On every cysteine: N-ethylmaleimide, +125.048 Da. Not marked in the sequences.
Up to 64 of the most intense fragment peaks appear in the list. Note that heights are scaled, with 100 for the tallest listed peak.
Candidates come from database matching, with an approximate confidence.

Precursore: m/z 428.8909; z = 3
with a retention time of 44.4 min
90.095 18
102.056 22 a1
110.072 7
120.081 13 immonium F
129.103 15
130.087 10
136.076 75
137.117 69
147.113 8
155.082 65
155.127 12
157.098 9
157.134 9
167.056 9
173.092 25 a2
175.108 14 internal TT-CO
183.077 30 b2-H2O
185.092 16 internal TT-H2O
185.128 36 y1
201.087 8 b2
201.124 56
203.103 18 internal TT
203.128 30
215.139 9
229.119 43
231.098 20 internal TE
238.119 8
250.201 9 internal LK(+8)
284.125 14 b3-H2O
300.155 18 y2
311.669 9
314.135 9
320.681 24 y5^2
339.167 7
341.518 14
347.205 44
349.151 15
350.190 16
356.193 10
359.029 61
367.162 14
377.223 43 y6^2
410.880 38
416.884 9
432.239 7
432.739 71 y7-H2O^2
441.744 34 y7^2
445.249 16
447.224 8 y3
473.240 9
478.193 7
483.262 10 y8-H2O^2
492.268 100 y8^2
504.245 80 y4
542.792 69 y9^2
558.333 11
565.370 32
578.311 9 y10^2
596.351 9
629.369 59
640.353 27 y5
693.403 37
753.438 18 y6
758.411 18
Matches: {"EATTELK(+8)GFDR(+10)": 0.99}
PTMs: a heavy SILAC label on K7 and a heavy SILAC label on R11; Elemental formula: C42[13C]12H87N9[15N]6O20; Mass error: +2.5 ppm; Measured neutral mass: 1283.651 Da; Order not fixed by the main ion series: none

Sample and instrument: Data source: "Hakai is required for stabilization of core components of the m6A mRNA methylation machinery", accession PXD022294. Organism: Drosophila melanogaster. Recorded for this sample: strain: S2R+; material: cells; silac mix: Hakai knockdown (heavy) vs lacZ control knockdown (light), forward. Enzyme used for proteolysis: trypsin. For these measurements the instrument was Q Exactive Plus and fragmentation was done by HCD.